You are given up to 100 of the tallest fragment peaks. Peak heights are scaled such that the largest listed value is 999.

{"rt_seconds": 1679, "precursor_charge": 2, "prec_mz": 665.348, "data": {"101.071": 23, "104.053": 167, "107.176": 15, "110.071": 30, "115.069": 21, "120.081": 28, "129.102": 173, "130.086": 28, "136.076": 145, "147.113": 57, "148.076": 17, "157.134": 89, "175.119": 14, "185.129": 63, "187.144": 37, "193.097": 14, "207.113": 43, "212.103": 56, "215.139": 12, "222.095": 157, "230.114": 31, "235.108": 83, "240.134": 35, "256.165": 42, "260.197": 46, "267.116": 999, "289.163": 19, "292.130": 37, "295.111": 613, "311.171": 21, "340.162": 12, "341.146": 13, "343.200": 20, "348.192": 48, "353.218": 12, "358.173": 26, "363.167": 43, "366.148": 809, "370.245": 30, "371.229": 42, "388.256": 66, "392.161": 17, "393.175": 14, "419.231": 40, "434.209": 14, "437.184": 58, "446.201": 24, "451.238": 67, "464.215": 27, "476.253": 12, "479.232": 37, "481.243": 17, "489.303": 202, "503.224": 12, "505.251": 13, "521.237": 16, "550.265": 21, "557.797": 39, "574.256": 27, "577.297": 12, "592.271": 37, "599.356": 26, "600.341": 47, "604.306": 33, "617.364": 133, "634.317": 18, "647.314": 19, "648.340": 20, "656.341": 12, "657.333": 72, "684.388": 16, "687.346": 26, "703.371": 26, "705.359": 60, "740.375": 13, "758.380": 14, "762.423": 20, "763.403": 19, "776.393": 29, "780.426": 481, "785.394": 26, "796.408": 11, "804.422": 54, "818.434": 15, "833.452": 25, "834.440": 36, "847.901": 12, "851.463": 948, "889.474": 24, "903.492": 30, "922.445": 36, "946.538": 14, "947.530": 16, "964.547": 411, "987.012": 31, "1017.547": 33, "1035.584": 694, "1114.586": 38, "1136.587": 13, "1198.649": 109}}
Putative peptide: MYAIAYQTQLK (confident)
Modifications: none
Precursor neutral mass: 1328.681 Da
Order taken from the database: none
Peak identities:
147.113 y1 +K
260.197 y2 +L
388.256 y3 +Q
489.303 y4 +T
617.364 y5 +Q
780.426 y6 +Y
851.463 y7 +A
964.547 y8 +I
1035.584 y9 +A
1198.649 y10 +Y
295.111 b2 +MY
366.148 b3 +A
479.232 b4 +I
550.265 b5 +A
129.102 y1-18
130.086 y1-17
370.245 y3-18
371.229 y3-17
599.356 y5-18
600.341 y5-17
763.403 y6-17
833.452 y7-18
834.440 y7-17
946.538 y8-18
267.116 a2
451.238 a4
656.341 p-18^2
157.134 internal AI-28
185.129 internal AI
207.113 internal YA-28
212.103 internal QT-18
230.114 internal QT
235.108 internal YA
256.165 internal AIA
292.130 internal YQ
340.162 internal QTQ-18
343.200 internal TQL
348.192 internal YAI
358.173 internal QTQ
363.167 internal AYQ
393.175 internal YQT
419.231 internal YAIA
464.215 internal AYQT
476.253 internal IAYQ
521.237 internal YQTQ
101.071 immonium Q
104.053 immonium M
136.076 immonium Y

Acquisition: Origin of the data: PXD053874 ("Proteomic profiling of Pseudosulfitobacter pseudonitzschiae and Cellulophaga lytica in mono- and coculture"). Species in the dataset: Cellulophaga lytica and Pseudosulfitobacter pseudonitzschiae. The study examines how coculture on agar affects the proteomes of the marine bacteria Pseudosulfitobacter pseudonitzschiae SW and Cellulophaga lytica PlyA2, which interact through microbial hitchhiking. Monocultures of each strain and cocultures were grown on rich marine agar, with four biological replicate plates per condition, and analysed by label-free shotgun proteomics. Digest: trypsin. MS instrument: Orbitrap Exploris 480 | fragmentation: HCD.